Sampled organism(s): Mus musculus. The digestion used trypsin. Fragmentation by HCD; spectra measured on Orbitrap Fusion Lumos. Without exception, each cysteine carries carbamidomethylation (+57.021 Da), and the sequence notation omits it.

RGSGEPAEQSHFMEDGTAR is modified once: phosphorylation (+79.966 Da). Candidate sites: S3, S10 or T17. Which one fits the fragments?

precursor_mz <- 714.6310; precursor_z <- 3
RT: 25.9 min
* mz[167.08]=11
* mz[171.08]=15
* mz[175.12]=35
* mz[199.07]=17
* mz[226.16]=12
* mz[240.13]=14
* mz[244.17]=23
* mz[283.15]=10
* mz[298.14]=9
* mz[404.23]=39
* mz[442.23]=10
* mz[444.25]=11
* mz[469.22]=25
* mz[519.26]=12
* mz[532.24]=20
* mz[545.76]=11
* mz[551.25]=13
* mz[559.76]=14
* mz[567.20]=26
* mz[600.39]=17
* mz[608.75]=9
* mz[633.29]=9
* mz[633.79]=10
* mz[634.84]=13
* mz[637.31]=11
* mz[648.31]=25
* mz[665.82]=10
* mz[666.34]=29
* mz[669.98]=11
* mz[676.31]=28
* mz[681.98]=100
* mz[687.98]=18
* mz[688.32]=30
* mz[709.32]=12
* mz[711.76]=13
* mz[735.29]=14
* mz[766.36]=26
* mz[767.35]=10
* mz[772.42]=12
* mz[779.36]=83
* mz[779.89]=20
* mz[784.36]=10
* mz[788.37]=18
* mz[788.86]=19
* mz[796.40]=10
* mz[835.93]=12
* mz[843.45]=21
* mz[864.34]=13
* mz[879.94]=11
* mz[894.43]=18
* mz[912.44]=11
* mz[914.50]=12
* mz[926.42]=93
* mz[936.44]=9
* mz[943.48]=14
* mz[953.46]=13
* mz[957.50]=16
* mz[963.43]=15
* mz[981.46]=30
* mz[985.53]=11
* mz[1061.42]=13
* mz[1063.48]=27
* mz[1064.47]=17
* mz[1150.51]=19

Localized to S3: RGS(ph)GEPAEQSHFMEDGTAR. b5 at 567.20, y14(2+) at 788.37 and y10 at 1150.51 can be matched with the modification on S3, but not with it on S10. Judged by y4 at 404.23, y8 at 926.42 and y9 at 1063.48, the fit is to S3 and not to T17.

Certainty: firm
Annotated peaks:
175.12 → y1
404.23 → y4
519.26 → y5
648.31 → y6
926.42 → y8
1063.48 → y9
532.24 → y9(2+)
1150.51 → y10
788.37 → y14(2+)
567.20 → b5
735.29 → b7
864.34 → b8
608.75 → b11(2+)
779.36 → y14-H2O(2+)
283.15 → b3-H3PO4
469.22 → b5-H3PO4
637.31 → b7-H3PO4
766.36 → b8-H3PO4
894.43 → b9-H3PO4
981.46 → b10-H3PO4
1061.42 → b10-H2O
559.76 → b11-H3PO4(2+)
633.29 → b12-H3PO4(2+)
681.98 → p-H3PO4(3+)
298.14 → int(EPA)